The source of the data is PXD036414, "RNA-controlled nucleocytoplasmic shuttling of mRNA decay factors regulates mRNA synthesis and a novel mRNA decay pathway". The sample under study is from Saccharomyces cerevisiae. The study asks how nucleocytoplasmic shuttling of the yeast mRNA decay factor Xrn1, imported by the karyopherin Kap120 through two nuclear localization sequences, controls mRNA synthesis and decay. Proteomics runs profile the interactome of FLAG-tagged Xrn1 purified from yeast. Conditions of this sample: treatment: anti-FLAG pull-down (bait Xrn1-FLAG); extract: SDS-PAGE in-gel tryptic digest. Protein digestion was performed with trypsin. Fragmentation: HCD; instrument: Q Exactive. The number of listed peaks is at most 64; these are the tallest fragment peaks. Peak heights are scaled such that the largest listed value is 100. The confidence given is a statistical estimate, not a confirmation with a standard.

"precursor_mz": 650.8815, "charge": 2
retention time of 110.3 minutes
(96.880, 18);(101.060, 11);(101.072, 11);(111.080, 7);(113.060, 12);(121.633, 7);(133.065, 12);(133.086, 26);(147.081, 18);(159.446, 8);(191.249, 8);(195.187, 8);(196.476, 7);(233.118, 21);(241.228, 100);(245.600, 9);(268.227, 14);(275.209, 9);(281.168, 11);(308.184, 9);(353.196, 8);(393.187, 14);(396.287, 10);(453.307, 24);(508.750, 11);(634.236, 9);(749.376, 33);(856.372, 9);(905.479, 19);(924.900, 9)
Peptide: (+210.20)-GQGVSSGQDKK (90%)
Modifications: myristoylation on the N-terminus; Formula: C57H101N15O19; Intensity explained: 28%; Bond coverage: 5 of 10; Species: Saccharomyces cerevisiae
Assigned peaks:
749.376  y7
453.307  b3
905.479  y9
268.227  b1
101.072  imm Q
508.750  y10-NH3²⁺
396.287  b2
275.209  y2